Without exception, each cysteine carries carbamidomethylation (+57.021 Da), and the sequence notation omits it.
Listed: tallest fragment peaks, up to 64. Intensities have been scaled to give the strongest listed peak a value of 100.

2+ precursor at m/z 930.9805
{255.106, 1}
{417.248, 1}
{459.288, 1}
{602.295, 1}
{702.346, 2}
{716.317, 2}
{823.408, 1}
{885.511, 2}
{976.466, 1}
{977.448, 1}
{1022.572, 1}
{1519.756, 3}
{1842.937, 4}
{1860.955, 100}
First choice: VIEQMTHHPLTDAGIAK, probability 0.90
Bond coverage: 5 of 16; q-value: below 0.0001; Observed mass: 1859.946 Da; Order not shown by the fragments: V1-E3, Q4-T6, P9-D12, A13-K17
Ion assignments: 1860.955 [parent], 1519.756 [y14], 885.511 [y9], 702.346 [b6], 976.466 [b8], 1022.572 [y10], 459.288 [y5]

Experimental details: The digesting enzyme was trypsin.